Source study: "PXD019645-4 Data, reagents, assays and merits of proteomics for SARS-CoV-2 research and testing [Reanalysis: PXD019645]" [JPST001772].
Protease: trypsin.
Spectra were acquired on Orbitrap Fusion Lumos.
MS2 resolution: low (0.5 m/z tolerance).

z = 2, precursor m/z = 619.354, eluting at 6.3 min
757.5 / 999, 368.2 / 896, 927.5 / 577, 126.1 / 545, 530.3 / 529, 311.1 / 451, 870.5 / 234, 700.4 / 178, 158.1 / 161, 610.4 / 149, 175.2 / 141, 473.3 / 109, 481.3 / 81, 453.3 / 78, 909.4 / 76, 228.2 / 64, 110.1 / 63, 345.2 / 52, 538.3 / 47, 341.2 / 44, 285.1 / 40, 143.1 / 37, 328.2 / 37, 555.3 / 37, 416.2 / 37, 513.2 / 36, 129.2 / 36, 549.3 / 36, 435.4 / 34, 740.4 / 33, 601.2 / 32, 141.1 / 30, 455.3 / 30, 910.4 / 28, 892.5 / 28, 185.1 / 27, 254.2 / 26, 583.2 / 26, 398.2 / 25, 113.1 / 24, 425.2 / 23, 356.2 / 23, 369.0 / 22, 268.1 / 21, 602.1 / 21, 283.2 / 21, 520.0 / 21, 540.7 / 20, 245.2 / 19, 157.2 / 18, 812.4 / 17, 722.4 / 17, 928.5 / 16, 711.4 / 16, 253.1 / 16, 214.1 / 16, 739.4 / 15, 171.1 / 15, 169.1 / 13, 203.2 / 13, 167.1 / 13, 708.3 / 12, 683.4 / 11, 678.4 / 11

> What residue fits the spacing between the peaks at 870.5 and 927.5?
gap=57.0; residue=glycine (G); residue mass=57.0

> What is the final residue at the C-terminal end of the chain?
R, arginine.

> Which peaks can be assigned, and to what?
y1 at 175.2; y4 at 530.3; y5 at 601.2; y6 at 757.5; y7 at 870.5; y8 at 927.5; b3 at 254.2; b4 at 311.1; b5 at 368.2; b6 at 481.3; y1-NH3 at 158.1; y4-NH3 at 513.2; y6-NH3 at 740.4; a4 at 283.2; a6 at 453.3; prec-H2O²⁺ at 610.4; b5 13C at 369.0; y8 13C at 928.5

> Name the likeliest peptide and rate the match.
[-17.0265]-QAAGGLRAELLR
How sure: 99%

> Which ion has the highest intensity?
The peak at m/z 757.5 is the ion y6, which here means the last 6 residues (RAELLR), charge 1+.

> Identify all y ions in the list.
y1, y4, y5, y6, y7 and y8.